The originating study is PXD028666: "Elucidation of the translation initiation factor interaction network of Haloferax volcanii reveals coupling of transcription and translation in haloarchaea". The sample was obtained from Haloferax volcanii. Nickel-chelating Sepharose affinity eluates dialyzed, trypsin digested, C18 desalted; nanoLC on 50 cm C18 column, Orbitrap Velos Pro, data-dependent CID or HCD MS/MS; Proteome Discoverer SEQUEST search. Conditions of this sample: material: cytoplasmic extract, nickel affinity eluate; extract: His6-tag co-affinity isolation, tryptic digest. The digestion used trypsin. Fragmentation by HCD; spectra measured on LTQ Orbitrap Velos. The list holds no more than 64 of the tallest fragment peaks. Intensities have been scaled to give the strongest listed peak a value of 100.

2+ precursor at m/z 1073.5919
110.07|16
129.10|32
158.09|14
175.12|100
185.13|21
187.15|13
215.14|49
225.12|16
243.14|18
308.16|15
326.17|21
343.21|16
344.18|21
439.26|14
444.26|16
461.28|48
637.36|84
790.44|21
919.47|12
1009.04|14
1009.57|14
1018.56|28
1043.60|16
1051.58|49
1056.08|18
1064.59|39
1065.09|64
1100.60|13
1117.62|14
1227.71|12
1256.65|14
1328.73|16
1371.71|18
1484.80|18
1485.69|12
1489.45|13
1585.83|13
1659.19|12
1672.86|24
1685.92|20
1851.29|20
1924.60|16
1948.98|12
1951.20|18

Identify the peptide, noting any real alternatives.
ELTLSTIDRVVETVETGKR
Confidence: 99%

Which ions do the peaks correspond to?
y1-17 158.09, y1 175.12, a2 215.14, b2-18 225.12, b2 243.14, b3-18 326.17, y3-17 343.21, b3 344.18, b4-18 439.26, y4-17 444.26, y4 461.28, y11^2 637.36, y7 790.44, y8 919.47, y9 1018.56, prec-18^2 1064.59, prec-17^2 1065.09, y10-17 1100.60, y10 1117.62, b11 1227.71, y12-17 1371.71, y13-17 1484.80, y14-17 1585.83, y15-17 1672.86, b15 1685.92

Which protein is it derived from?
Translation initiation factor eIF-2B (FQA18_04565, A0A6C0UW22), residues 86 to 104 (other genes whose proteins hold it: 1).

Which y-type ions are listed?
y1, y4, y7, y8, y9, y10 and y11.